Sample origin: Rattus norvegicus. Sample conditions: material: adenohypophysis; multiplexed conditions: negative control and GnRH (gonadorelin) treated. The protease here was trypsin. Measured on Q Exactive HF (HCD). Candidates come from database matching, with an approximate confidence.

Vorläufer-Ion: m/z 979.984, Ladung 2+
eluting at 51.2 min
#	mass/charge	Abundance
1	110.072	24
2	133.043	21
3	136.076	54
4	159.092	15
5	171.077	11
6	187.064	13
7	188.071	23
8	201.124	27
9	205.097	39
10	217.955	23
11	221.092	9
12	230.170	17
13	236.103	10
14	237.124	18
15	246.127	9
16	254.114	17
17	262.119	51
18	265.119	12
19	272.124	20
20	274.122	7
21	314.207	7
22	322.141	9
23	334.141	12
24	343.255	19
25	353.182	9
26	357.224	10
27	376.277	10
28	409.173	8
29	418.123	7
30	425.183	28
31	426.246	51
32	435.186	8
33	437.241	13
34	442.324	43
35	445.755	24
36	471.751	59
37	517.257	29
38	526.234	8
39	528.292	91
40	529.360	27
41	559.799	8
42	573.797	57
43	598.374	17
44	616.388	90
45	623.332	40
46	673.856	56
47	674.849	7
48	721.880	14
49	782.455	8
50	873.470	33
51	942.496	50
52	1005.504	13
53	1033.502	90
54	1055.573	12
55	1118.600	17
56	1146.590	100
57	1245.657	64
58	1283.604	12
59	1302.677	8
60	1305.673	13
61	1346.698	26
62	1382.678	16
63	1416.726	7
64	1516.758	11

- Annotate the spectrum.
  - y1, 205.097
- y2, 262.119
- y3, 425.183
- y4, 526.234
- b1, 343.255
- b2, 442.324
- b3, 529.360
- b4, 616.388
- b6, 873.470
- b7, 1033.502
- b8, 1146.590
- b9, 1245.657
- b10, 1346.698
- b4-H2O, 598.374
- b12-H2O, 1516.758
- a7, 1005.504
- a8, 1118.600
- int VT, 201.124
- int YG, 221.092
- int TY-CO, 237.124
- int C[Carbamidomethyl]I-CO, 246.127
- int SSP-H2O, 254.114
- int TY, 265.119
- int SSP, 272.124
- int C[Carbamidomethyl]I, 274.122
- int IVT, 314.207
- int TYG, 322.141
- int STYG, 409.173
- int PC[Carbamidomethyl]C[Carbamidomethyl], 418.123
- imm C(cam), 133.043
- imm Y, 136.076
- imm W, 159.092
- tag ion, 230.170

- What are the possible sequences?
  [TMT6plex]-LVSSPC[Carbamidomethyl]C[Carbamidomethyl]IVTSTYGW 0.99

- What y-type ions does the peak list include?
  y1, y2, y3 and y4.